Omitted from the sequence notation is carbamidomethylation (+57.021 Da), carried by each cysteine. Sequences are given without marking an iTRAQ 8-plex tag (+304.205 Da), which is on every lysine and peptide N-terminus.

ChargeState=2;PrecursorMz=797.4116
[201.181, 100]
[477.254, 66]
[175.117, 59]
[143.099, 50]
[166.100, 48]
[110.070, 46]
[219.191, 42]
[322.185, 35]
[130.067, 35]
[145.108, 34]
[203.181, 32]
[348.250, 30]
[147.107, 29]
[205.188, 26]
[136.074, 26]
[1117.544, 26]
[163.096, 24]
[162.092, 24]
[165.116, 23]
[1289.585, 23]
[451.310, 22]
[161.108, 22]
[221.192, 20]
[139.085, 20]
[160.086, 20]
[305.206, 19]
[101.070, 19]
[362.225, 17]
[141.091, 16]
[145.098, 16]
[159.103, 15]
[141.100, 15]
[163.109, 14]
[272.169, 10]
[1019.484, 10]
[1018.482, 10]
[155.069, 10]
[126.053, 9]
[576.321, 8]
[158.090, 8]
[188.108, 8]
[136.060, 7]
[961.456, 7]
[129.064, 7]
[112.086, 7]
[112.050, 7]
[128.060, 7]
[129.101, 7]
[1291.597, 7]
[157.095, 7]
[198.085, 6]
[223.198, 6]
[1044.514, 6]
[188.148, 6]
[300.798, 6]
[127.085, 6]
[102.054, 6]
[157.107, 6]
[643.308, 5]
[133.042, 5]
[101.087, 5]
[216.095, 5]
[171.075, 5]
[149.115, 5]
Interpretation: GDVGPGAGEVEFR (confidence 0.99)
PTMs: only the fixed ones
Chemical formula: C62[13C]7H108N19[15N]O23
Calculated monoisotopic mass: 1592.8101 Da
Precursor error: -0.9 ppm
Cleavages seen: 7 of 12
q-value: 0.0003
Measured neutral mass: 1592.809 Da
Assignments:
175.12	y1
322.19	y2
961.46	y9
1018.48	y10
1117.54	y11
362.23	b1
477.25	b2
576.32	b3
1044.51	b9
157.11	y1-H2O
158.09	y1-NH3
102.05	imm. E
112.09	imm. R-NH3
305.21	cleaved tag
1019.48	y10 isotope

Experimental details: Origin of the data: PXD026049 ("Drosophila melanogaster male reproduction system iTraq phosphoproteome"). Biological source: Drosophila melanogaster. Conditions of this sample: material: male reproductive system (testis, accessory gland, ejaculatory duct, ejaculatory bulb); extract: TiO2 phosphopeptide enrichment; mixed conditions: Wolbachia wMel-infected and uninfected males, 3 replicates each. Digestion enzyme: trypsin. Fragment spectra were generated by HCD and measured on Q Exactive HF.